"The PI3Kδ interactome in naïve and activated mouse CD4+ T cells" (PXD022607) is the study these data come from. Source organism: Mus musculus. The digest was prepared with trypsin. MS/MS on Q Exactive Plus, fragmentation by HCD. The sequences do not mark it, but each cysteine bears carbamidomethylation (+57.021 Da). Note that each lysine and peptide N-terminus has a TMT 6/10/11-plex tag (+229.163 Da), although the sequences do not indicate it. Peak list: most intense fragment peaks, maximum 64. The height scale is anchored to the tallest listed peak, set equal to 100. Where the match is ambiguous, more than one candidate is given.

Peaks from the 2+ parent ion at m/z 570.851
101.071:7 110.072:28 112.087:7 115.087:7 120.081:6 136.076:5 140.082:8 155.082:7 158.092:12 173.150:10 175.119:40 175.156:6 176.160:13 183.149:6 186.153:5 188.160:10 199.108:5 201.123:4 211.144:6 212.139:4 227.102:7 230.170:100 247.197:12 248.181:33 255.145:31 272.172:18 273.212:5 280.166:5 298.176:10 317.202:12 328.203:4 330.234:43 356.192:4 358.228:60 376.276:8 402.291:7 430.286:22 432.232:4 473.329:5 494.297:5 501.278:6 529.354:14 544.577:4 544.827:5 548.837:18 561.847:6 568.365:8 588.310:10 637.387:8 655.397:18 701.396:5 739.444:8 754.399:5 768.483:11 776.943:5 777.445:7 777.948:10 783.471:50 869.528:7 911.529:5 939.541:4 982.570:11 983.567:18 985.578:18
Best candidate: QPLSLTPR
Probability correct: 0.99
PTMs: only the fixed ones | Elemental formula: C48[13C]4H90N13[15N]O14 | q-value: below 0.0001 | Measured neutral mass: 1139.687 Da
Identified fragments: 175.119: y1+ | 272.172: y2+ | 783.471: y7+ | 358.228: b1+ | 568.365: b3+ | 655.397: b4+ | 768.483: b5+ | 869.528: b6+ | 158.092: y1-NH3+ | 255.145: y2-NH3+ | 356.192: y3-NH3+ | 637.387: b4-H2O+ | 330.234: a1+ | 561.847: precursor-H2O++ | 280.166: int PLS-H2O | 298.176: int PLS | 101.071: imm(Q) | 112.087: imm(R-NH3) | 230.170: whole tag